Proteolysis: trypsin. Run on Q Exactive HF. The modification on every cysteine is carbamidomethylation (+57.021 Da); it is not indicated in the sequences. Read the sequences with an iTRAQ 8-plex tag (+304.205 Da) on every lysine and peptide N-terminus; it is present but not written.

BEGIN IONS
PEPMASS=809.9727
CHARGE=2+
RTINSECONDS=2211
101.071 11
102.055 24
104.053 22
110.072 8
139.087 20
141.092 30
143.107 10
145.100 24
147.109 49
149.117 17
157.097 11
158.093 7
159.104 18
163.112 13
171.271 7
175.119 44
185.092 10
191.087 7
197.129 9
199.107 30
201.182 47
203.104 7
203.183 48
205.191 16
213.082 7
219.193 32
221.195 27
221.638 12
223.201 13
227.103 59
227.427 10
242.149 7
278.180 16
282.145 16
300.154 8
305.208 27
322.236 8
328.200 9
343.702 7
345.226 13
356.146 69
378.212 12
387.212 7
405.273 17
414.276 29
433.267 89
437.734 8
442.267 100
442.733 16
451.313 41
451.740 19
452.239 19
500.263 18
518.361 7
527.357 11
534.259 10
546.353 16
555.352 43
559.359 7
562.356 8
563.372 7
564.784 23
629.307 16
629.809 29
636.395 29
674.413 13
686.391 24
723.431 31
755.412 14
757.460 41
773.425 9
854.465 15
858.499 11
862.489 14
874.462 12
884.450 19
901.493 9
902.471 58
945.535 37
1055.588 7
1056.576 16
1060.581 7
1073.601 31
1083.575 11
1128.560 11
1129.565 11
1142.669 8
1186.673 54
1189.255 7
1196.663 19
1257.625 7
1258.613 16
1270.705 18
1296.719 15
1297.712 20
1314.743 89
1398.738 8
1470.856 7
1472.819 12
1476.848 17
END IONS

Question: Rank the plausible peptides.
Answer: QLQSTPTTIGIR, 99%

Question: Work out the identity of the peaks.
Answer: 101.071 (Q immonium), 158.093 (y1-NH3), 175.119 (y1), 282.145 (int. TPT-H2O), 300.154 (int. TPT), 328.200 (y3-NH3), 345.226 (y3), 405.273 (a1), 433.267 (b1), 518.361 (a2), 546.353 (b2), 559.359 (y5), 674.413 (b3), 757.460 (y7), 858.499 (y8), 862.489 (b5), 945.535 (y9), 1055.588 (y10-H2O), 1056.576 (y10-NH3), 1060.581 (b7), 1073.601 (y10), 1186.673 (y11), 1314.743 (b10-NH3)

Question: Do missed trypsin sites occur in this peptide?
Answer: Zero missed sites.

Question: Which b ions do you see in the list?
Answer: b1, b2, b3, b5 and b7.